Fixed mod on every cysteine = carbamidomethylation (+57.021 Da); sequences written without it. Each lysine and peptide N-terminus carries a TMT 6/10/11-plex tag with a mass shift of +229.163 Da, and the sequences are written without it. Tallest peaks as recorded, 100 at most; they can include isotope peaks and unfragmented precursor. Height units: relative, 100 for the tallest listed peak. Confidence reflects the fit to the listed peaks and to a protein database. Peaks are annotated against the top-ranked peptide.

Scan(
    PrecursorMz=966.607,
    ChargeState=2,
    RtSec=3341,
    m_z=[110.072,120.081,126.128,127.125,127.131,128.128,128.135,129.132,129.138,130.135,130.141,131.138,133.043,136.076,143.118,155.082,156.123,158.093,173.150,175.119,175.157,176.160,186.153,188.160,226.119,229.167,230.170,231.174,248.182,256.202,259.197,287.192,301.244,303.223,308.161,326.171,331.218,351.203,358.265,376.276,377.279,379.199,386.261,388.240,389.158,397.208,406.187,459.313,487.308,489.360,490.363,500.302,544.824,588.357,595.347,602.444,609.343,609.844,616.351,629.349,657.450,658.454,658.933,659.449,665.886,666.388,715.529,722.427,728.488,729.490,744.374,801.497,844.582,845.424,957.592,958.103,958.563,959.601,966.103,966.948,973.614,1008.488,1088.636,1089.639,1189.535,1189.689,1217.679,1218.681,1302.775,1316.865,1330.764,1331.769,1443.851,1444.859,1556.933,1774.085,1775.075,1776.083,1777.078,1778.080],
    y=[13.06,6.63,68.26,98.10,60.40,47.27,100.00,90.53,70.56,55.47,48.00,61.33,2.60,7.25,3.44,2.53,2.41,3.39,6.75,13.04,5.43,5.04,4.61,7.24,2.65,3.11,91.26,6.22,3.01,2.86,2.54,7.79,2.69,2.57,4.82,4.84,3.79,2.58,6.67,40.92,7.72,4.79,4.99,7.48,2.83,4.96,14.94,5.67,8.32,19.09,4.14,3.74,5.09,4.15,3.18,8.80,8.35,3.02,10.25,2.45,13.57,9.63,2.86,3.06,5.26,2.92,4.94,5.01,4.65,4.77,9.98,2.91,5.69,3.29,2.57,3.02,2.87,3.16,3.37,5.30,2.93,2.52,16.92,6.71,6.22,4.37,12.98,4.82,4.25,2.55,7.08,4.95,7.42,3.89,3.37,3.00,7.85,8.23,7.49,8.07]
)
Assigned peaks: 126.13 [reporter ion] | 127.13 [reporter ion] | 127.13 [reporter ion] | 128.13 [reporter ion] | 128.14 [reporter ion] | 129.13 [reporter ion] | 129.14 [reporter ion] | 130.14 [reporter ion] | 130.14 [reporter ion] | 131.14 [reporter ion] | 230.17 [cleaved tag] | 231.17 [cleaved tag iso1] | 303.22 [a1] | 331.22 [b1] | 358.27 [y1-H2O] | 376.28 [y1] | 377.28 [y1 iso1] | 388.24 [b2] | 459.31 [a3] | 487.31 [b3] | 489.36 [y2] | 490.36 [y2 iso1] | 544.82 [b6++] | 588.36 [a4] | 602.44 [y3] | 609.34 [b7++] | 609.84 [b7++ iso1] | 616.35 [b4] | 658.93 [y7++] | 665.89 [b8++] | 666.39 [b8++ iso1] | 715.53 [y4] | 722.43 [b9++] | 801.50 [y10++] | 957.59 [parent-H2O++] | 959.60 [y6] | 973.61 [b5] | 1088.64 [b6] | 1089.64 [b6 iso1] | 1189.69 [a7] | 1217.68 [b7] | 1218.68 [b7 iso1] | 1302.78 [a8] | 1316.87 [y7] | 1330.76 [b8] | 1331.77 [b8 iso1] | 1443.85 [b9] | 1444.86 [b9 iso1] | 1556.93 [b10]
Leading candidate: TGVEKDEIILK (99%)
Bonds covered: 10 of 10; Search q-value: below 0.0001; Protein: Titin (Ttn, A2ASS6); Residues: 13462-13472; Taxon: Mus musculus
Likely also present: GVNEDTYSGFLDCAR, charge 2, m/z 966.96; its peaks: 175.12 [y1] | 386.26 [b2] | 406.19 [y3] | 500.30 [b3] | 629.35 [b4] | 744.37 [b5] | 845.42 [b6] | 1008.49 [b7] | 1189.54 [y10]

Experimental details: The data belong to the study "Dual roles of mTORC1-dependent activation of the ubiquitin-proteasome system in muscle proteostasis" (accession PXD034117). The sample was sourced from Mus musculus. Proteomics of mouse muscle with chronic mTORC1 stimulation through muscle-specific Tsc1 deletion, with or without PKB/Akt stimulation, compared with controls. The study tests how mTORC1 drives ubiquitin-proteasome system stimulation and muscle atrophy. Experimental condition: material: skeletal muscle. Digest: trypsin. MS instrument: Q Exactive HF.